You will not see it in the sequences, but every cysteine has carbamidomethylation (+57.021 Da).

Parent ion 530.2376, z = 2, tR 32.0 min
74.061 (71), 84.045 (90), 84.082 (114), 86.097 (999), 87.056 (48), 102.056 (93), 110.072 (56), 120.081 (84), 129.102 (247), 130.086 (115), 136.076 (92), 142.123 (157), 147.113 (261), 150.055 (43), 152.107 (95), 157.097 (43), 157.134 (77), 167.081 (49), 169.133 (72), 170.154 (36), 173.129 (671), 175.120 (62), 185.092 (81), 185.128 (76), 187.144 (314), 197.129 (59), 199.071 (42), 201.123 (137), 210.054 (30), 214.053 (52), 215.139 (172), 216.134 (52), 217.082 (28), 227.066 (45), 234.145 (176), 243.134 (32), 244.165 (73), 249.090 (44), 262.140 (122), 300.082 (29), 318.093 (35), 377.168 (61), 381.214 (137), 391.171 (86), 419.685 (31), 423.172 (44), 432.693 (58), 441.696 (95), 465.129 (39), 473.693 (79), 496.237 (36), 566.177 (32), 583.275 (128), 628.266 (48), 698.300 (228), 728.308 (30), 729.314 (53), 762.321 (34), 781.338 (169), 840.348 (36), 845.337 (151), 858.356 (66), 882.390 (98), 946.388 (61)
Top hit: LTM(+15.99)DSDFSK
Confidence: 0.99
Other contenders: none found
Modified residues: oxidation on M3; Error: +1.5 ppm; Backbone bonds with an ion: 8 of 8; Species: Caenorhabditis elegans
Annotation: 74.061 [imm T], 84.082 [imm K-NH3], 86.097 [imm L/I], 120.081 [imm F], 129.102 [y1-H2O], 130.086 [y1-NH3], 147.113 [y1], 187.144 [a2], 197.129 [b2-H2O], 215.139 [b2], 216.134 [y2-H2O], 234.145 [y2], 249.090 [int. TM(+15.99)], 300.082 [int. DSD-H2O], 318.093 [int. DSD], 381.214 [y3], 391.171 [y7-CH4SO++], 423.172 [y7++], 441.696 [y8-CH4SO++], 465.129 [int. M(+15.99)DSD], 473.693 [y8++], 496.237 [y4], 583.275 [y5], 698.300 [y6], 781.338 [y7-CH4SO], 845.337 [y7], 882.390 [y8-CH4SO], 946.388 [y8]

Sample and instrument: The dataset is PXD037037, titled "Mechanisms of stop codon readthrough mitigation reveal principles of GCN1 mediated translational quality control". Species in the dataset: Caenorhabditis elegans and Homo sapiens. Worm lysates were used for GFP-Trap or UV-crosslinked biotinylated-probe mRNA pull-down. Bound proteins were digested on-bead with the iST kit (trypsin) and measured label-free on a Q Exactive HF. Digestion enzyme: trypsin. Mass spectrometer Q Exactive HF, fragmentation HCD.